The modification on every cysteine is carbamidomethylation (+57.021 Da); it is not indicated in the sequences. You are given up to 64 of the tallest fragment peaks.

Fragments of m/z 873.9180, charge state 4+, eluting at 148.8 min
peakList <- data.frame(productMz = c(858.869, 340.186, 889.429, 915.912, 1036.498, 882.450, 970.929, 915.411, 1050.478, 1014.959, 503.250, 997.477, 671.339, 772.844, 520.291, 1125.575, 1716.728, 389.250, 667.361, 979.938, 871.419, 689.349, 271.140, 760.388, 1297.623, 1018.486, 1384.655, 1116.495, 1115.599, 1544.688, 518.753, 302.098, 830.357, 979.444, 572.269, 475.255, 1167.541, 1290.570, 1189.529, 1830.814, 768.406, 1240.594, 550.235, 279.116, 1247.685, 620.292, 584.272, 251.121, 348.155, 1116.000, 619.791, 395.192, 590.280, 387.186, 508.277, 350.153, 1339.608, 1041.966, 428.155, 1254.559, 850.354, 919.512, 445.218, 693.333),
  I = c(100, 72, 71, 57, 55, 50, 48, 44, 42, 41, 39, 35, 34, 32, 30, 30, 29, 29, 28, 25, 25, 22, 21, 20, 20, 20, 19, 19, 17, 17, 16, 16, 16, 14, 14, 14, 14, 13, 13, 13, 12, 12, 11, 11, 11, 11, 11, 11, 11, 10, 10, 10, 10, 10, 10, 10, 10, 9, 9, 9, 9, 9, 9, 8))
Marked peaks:
389.250 y3
520.291 y4
667.361 y5
768.406 y6
882.450 y7
997.477 y8
1125.575 y9
1240.594 y10
1297.623 y11
1384.655 y12
1544.688 y13
772.844 y13++
830.357 y14++
1716.728 y15
858.869 y15++
915.411 y16++
979.444 y17++
1014.959 y18++
1050.478 y19++
1116.000 y20++
1189.529 y21++
1115.599 b10
850.354 y15-NH3++
970.929 y17-NH3++
1041.966 y19-NH3++
251.121 internal FM-CO
271.140 internal AAQ
279.116 internal FM
340.186 internal IPE
348.155 internal AEF
350.153 internal FMA
387.186 internal SVAE
503.250 internal PEIY
590.280 internal PEIYS
689.349 internal PEIYSV
915.912 y16++ isotope
979.938 y17++ isotope
1116.495 y20++ isotope
Peptide call: LIPEIYSVAEFMAAQLGDCSGDKDNTFMTLR
P(correct): 99%
Mods: only the fixed ones
Theoretical neutral mass: 3491.6411 Da
Precursor error: +0.5 ppm
Bonds covered: 19 of 30
Organism: Dicentrarchus labrax
Precursor neutral mass: 3491.643 Da
Order not shown by the fragments: L1-E10, T29-R31

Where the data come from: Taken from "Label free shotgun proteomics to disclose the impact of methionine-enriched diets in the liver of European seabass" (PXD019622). The specimen is from Dicentrarchus labrax. Conditions of this sample: material: liver; time: 85 days of feeding. The digesting enzyme was trypsin. The peptides were measured on Q Exactive.